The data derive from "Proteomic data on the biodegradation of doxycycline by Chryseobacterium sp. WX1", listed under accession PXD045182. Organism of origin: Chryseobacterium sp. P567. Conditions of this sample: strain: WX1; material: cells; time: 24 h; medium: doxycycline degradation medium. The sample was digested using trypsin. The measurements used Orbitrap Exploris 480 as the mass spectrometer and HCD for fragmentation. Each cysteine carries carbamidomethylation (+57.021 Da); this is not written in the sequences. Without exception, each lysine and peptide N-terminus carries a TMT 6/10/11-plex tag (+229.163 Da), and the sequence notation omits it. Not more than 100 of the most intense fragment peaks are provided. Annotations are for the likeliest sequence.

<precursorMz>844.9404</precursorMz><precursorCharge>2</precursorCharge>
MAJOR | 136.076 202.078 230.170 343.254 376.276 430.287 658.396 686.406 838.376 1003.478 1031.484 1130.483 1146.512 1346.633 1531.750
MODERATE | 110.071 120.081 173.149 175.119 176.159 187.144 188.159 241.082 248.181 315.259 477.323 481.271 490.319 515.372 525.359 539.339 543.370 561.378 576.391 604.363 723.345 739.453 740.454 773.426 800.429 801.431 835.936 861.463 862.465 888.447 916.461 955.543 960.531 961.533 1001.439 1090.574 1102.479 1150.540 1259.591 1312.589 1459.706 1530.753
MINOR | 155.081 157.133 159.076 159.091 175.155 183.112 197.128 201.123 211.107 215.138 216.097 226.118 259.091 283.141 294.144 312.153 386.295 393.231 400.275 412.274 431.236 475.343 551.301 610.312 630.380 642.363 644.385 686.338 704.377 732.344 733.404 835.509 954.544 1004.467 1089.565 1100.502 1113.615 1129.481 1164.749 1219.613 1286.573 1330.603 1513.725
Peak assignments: y1 = 376.276, y2 = 539.339, y3 = 686.406, y4 = 801.431, y5 = 916.461, y6 = 1031.484, y7 = 1146.512, y8 = 1259.591, y9 = 1346.633, b1 = 343.254, b2 = 430.287, b3 = 543.370, b4 = 658.396, b5 = 773.426, b6 = 888.447, b7 = 1003.478, b8 = 1150.540, y7-17 = 1129.481, b2-18 = 412.274, b3-18 = 525.359, a1 = 315.259, a3 = 515.372, p-18^2 = 835.936, internal-SI-18 = 183.112, internal-SI = 201.123, immonium F = 120.081, immonium Y = 136.076, whole tag = 230.170
Top hit: ISIN[+0.9840]DDDFYK
Probability correct: 99%
PTMs: deamidation on N4 | Elemental formula: C71[13C]8H119N13[15N]2O25 | Error: -2.8 ppm | Share of listed intensity explained: 51% | Cleavages seen: 9 of 9 | Observed mass: 1687.866 Da